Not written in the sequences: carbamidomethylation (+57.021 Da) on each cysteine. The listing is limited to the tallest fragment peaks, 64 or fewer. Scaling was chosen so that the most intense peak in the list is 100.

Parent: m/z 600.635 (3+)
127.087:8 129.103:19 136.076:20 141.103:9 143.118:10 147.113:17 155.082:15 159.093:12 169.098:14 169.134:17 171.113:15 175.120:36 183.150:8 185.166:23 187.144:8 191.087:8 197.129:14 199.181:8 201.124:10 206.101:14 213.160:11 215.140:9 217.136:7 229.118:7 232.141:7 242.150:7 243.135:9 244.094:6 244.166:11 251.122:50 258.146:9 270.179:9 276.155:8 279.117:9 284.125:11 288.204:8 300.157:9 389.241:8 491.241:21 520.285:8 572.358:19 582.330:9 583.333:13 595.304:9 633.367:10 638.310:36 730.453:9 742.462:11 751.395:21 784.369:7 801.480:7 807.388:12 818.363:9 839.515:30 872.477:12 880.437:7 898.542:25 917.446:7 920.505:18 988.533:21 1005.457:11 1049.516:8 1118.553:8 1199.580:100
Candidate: ILAHCPDLELFCVGR 0.99
PTMs: only the fixed ones
Backbone bonds with an ion: 8 of 14
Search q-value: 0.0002
Organism: Streptomyces rimosus
Residues whose order the peaks leave open: I1-C5, P6-D7, C12-V13
Peak labels:
127.087 8 ?
129.103 19 ?
136.076 20 ?
141.103 9 ?
143.118 10 ?
147.113 17 ?
155.082 15 ?
159.093 12 ?
169.098 14 ?
169.134 17 ?
171.113 15 ?
175.120 36 y1
183.150 8 ?
185.166 23 ?
187.144 8 ?
191.087 8 ?
197.129 14 ?
199.181 8 a2
201.124 10 ?
206.101 14 ?
213.160 11 ?
215.140 9 ?
217.136 7 ?
229.118 7 ?
232.141 7 y2
242.150 7 ?
243.135 9 ?
244.094 6 ?
244.166 11 ?
251.122 50 ?
258.146 9 ?
270.179 9 ?
276.155 8 ?
279.117 9 ?
284.125 11 ?
288.204 8 ?
300.157 9 ?
389.241 8 ?
491.241 21 y4
520.285 8 ?
572.358 19 ?
582.330 9 ?
583.333 13 ?
595.304 9 b5
633.367 10 ?
638.310 36 y5
730.453 9 ?
742.462 11 ?
751.395 21 y6
784.369 7 ?
801.480 7 ?
807.388 12 b7
818.363 9 ?
839.515 30 ?
872.477 12 ?
880.437 7 y7
898.542 25 ?
917.446 7 ?
920.505 18 ?
988.533 21 ?
1005.457 11 ?
1049.516 8 b9
1118.553 8 ?
1199.580 100 ?

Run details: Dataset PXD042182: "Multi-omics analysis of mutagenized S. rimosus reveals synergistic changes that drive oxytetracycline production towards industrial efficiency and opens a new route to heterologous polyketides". Biological source: Streptomyces rimosus subsp. rimosus. Sample details: material: cells. Protease for the digest: trypsin. Which instrument? Q Exactive HF. The peak lists were processed by MaxQuant, which moves fragments of known charge to their 1+ m/z.